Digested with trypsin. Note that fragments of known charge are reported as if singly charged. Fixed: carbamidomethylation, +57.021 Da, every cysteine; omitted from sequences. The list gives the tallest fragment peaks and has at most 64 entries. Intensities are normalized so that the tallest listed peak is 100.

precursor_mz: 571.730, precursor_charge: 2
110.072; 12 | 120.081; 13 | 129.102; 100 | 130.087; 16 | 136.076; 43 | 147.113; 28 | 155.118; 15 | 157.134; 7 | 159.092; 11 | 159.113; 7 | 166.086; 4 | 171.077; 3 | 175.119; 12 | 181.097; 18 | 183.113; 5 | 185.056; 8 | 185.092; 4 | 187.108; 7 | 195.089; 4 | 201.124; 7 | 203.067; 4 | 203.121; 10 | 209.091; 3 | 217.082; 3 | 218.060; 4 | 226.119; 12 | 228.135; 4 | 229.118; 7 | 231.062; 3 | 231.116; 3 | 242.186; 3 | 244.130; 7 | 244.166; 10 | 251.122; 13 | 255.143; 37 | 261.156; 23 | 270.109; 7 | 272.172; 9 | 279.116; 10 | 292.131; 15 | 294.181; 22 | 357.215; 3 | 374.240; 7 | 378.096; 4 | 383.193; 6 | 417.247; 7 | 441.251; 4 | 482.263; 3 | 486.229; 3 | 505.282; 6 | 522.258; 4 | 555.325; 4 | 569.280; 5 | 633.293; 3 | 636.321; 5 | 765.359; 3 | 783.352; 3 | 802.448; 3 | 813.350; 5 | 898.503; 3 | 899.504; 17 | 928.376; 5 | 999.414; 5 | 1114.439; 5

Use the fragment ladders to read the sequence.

Precursor at m/z 571.730 and 2+, hence neutral mass 1141.445 Da.

y ladder (C-terminus first), start = water + proton (19.018):
y1 147.113: +128.095 = K
y2 261.156: +114.043 = N
y3 374.240: +113.084 = L/I
y4 505.282: +131.042 = M
y5 636.321: +131.039 = M
y6 765.359: +129.038 = E
Subtracting the last y ion from MH+: 377.09 = an unread stretch

Reading the b ions from the N-terminus, with a proton (1.007) as the start:
b2 231.062: +230.055 = perhaps D + D
b3 378.096: +147.034 = M(+15.99)

Putting the steps together: <gap 230.055>M(ox)EMMLNK. This is not a full sequence. I and L are not distinguished.

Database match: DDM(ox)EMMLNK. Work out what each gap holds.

- DD: calculated 230.054, observed 230.055
Total: 1141.445 Da calculated, 1141.445 Da from the precursor.

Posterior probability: 99%
Marked peaks:
y1-H2O: 129.10
y1-NH3: 130.09
y1: 147.11
a2: 203.07
b2: 231.06
y2-NH3: 244.13
y2: 261.16
y3-NH3: 357.22
y3: 374.24
b3: 378.10
y4: 505.28
y5: 636.32
y6: 765.36